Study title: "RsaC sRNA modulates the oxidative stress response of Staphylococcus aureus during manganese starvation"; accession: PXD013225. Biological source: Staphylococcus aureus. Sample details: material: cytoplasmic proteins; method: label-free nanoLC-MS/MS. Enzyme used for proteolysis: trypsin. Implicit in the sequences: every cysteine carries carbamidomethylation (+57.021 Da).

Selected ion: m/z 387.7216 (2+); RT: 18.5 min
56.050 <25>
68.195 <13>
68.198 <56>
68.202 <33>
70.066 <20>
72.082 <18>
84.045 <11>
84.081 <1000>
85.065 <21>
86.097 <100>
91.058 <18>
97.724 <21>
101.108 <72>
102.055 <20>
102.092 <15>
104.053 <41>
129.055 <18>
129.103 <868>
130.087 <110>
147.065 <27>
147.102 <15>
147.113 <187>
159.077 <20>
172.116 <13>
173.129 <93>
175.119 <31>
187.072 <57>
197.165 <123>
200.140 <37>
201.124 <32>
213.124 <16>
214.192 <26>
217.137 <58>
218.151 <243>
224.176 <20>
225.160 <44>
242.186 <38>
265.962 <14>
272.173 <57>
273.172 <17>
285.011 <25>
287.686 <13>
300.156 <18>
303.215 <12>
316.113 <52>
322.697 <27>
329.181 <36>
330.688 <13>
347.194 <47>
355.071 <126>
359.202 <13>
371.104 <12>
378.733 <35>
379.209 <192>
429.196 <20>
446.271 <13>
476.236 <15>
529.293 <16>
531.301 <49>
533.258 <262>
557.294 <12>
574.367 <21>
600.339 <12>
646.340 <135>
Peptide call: KIGEEAK
Match probability: 99%
Modifications: none; Elemental formula: C33H59N9O12; Theoretical neutral mass: 773.4283 Da; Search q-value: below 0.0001; Observed mass: 773.429 Da; Order not shown by the fragments: none
Ions assigned: {"E-H2O immonium": 84.045, "K-NH3 immonium": 84.081, "L/I immonium": 86.097, "a1": 101.108, "E immonium": 102.055, "y1-H2O": 129.103, "y1-NH3": 130.087, "y1": 147.113, "y2-H2O": 200.140, "y2-NH3": 201.124, "a2": 214.192, "y2": 218.151, "b2-H2O": 224.176, "b2-NH3": 225.160, "b2": 242.186, "int. IGE": 300.156, "int. GEE": 316.113, "y3-H2O": 329.181, "y3": 347.194, "prec-NH3^2": 379.209, "int. IGEE": 429.196, "y4": 476.236, "y5": 533.258, "b5": 557.294, "y6": 646.340}